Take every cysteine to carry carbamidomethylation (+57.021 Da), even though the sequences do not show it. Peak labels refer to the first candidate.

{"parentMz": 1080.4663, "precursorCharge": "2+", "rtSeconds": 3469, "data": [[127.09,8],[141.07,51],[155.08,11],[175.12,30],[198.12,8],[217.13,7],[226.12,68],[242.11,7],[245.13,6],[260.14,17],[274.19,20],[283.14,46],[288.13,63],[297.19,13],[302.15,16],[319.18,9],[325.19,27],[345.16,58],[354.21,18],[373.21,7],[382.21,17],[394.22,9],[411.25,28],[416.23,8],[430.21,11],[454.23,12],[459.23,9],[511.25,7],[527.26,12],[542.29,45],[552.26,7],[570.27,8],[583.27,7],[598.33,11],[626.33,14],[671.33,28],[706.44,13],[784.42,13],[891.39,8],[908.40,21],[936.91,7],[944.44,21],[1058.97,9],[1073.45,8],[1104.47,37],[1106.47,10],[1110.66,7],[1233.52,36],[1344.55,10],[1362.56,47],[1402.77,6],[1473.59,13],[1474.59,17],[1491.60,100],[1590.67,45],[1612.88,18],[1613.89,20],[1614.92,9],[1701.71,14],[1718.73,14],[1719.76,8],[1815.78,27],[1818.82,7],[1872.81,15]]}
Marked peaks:
mz,ion
175.12,y1 +R
274.19,y2 +V
411.25,y3 +H
542.29,y4 +M
671.33,y5 +E
784.42,y6 +L
944.44,y7 +C
1104.47,y8 +C
1233.52,y9 +E
1362.56,y10 +E
1491.60,y11 +E
1590.67,y12 +V
1718.73,y13 +Q
1815.78,y14 +P
908.40,y14^2+
1872.81,y15 +G
936.91,y15^2+
141.07,b1 +(+43.01)-P
288.13,b2 +F
345.16,b3 +G
570.27,b5 +PQ
394.22,y3-17
1344.55,y10-18
1473.59,y11-18
1701.71,y13-17
552.26,b5-18
260.14,a2
127.09,internal GP-28
155.08,internal GP
198.12,internal PQ-28
226.12,internal PQ
283.14,internal GPQ
302.15,internal FGP
325.19,internal PQV
382.21,internal GPQV
430.21,internal FGPQ
454.23,internal PQVE
583.27,internal PQVEE
1474.59,y11-18 isotope
Shortlist:
- (+43.01)-PFGPQVEEECCLEMHVR - 0.99
Monoisotopic mass: 2158.9234 Da; Cleavages seen: 16 of 16; Precursor neutral mass: 2158.918 Da

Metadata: Organism: Homo sapiens. Proteolysis: trypsin. Fragmented using HCD.